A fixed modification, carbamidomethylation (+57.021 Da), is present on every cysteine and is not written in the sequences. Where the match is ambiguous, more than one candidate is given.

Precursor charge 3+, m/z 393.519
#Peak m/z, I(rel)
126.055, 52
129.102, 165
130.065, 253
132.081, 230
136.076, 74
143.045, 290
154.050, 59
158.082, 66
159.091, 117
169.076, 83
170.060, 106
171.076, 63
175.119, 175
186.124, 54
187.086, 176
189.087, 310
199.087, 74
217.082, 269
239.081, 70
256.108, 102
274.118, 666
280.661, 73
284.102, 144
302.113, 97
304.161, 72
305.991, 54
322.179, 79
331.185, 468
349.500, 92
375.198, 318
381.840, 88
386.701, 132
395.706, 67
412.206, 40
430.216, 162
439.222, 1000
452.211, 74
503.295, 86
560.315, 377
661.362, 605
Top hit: DWSETGKAER (confidence 99%)
Chemical formula: C49H75N15O19
Theoretical neutral mass: 1177.5364 Da
Organism: Homo sapiens
Order taken from the database: D1-W2
Labelled peaks: y1 (175.12) | y2 (304.16) | y3 (375.20) | y4 (503.30) | y5 (560.32) | y5^2+ (280.66) | y6 (661.36) | y6^2+ (331.19) | y7^2+ (395.71) | y8^2+ (439.22) | b2 (302.11) | y6-18^2+ (322.18) | y7-18^2+ (386.70) | y8-18^2+ (430.22) | b2-18 (284.10) | a2 (274.12) | internal GK (186.12) | internal SE-28 (189.09) | internal SE (217.08) | imm. W (159.09)

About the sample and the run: The sample was obtained from Homo sapiens. Enzymatic digestion was performed using trypsin. MS2 fragmentation method: HCD.